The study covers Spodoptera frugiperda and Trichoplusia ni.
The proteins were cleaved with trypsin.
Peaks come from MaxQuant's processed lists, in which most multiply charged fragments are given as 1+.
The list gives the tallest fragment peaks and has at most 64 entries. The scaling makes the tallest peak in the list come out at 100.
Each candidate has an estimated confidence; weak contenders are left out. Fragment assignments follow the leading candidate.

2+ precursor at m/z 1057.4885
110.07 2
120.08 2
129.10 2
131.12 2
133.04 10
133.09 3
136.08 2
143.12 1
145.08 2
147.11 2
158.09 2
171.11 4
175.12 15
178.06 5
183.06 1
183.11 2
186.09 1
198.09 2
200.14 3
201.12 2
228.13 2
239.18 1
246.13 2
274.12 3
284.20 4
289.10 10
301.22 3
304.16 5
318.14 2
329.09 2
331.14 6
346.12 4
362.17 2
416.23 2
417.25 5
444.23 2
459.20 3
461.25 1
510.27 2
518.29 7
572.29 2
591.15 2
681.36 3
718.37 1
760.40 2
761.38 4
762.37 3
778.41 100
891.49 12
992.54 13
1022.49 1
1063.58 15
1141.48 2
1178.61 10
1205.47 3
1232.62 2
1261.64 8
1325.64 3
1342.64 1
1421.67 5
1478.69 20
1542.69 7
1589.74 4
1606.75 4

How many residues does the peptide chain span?
18 residues.

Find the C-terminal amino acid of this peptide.
R, arginine.

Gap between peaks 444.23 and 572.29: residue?
The observed gap, 128.06, agrees with the residue mass of glutamine (Q), 128.06.

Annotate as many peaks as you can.
175.12  y1 +R
304.16  y2 +E
417.25  y3 +L
518.29  y4 +T
681.36  y5 +Y
778.41  y6 +P
891.49  y7 +I
992.54  y8 +T
1063.58  y9 +A
1178.61  y10 +D
1325.64  y11 +M(+15.99)
1542.69  y13 +GC(+57.02)
171.11  b2 +IG
284.20  b3 +L
444.23  b4 +C(+57.02)
572.29  b5 +Q
158.09  y1-NH3
760.40  y6-H2O
761.38  y6-NH3
1261.64  y11-CH4SO
1421.67  y12-CH4SO
1478.69  y13-CH4SO
1606.75  y14-CH4SO
1205.47  b11-H2O
143.12  a2
416.23  a4
186.09  int. QG
246.13  int. LC(+57.02)-CO
274.12  int. LC(+57.02)
289.10  int. C(+57.02)Q
331.14  int. GLC(+57.02)
346.12  int. C(+57.02)QG
362.17  int. PYT
459.20  int. GLC(+57.02)Q
133.04  immonium C(cam)
136.08  immonium Y

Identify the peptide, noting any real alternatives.
IGLC(+57.02)QGC(+57.02)M(+15.99)DATIPYTLER
Probability correct: 99%
Other candidates: none in contention

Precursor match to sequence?
Calculation gives m/z 1057.4894, hence an error of -0.8 ppm.

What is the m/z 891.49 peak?
That's y7 at m/z 891.49, in other words the last 7 residues (IPYTLER), charge 1+.

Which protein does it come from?
Short/branched chain specific acyl-CoA dehydrogenase, mitochondrial (LOC118276297, A0A2H1WIL0, Spodoptera frugiperda), residues 286 to 303 (not unique: other genes encoding it, 1).